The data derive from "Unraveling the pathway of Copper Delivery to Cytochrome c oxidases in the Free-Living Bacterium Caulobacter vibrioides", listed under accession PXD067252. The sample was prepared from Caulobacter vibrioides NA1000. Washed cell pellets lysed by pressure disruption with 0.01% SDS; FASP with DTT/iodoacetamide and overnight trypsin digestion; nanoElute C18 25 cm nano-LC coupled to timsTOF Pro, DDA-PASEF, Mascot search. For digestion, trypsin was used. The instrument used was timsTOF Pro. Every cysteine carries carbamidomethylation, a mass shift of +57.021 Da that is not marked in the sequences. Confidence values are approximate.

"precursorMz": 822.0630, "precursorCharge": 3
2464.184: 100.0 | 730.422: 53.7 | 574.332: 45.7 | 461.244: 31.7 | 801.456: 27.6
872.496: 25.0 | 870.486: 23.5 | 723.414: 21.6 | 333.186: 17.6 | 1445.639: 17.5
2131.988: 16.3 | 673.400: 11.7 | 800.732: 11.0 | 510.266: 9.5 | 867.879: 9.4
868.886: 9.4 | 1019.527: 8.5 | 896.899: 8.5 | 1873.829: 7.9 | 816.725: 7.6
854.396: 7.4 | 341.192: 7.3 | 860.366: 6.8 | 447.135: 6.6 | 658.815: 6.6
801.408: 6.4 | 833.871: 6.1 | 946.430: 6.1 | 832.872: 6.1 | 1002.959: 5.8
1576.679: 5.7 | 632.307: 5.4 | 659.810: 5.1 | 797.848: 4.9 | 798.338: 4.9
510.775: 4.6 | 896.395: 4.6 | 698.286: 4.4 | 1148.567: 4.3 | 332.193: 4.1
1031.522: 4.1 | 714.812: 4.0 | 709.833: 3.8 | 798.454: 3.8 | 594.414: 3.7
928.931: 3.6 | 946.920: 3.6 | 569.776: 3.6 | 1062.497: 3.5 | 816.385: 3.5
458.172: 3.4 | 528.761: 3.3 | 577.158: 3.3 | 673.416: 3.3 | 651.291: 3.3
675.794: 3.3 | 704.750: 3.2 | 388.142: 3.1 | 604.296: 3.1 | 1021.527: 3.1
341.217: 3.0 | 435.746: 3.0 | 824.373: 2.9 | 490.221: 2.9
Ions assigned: {"333.186": "y3", "341.192": "b3", "341.217": "internal-VLQ", "435.746": "b8 2+", "461.244": "y4", "510.266": "y10 2+", "574.332": "y5", "632.307": "y12 2+", "658.815": "b12 2+", "673.400": "y6", "714.812": "b13-NH3 2+", "723.414": "b7", "730.422": "y7", "797.848": "y15 2+", "800.732": "p-CH4SO 3+", "801.456": "y8", "816.385": "p-NH3 3+", "816.725": "p-NH3 3+ isotope", "867.879": "b16 2+", "870.486": "b8", "872.496": "y9", "896.395": "b17 2+", "896.899": "b17 2+ isotope", "1019.527": "y10", "1062.497": "y20 2+", "1148.567": "y11", "1445.639": "b13", "1576.679": "y15-H2O", "1873.829": "b18-NH3", "2131.988": "b20"}
First choice: SPRPTAIFCGNDEM(ox)AAGVLQSAR
Estimated probability: 0.99
Mods: oxidation on M14 | Error: +1.5 ppm | Matched intensity: 62% | Source protein: LacI-family transcriptional regulator (CCNA_01556, A0A0H3C7Q7) | Residues: 260-282 | Observed mass: 2463.167 Da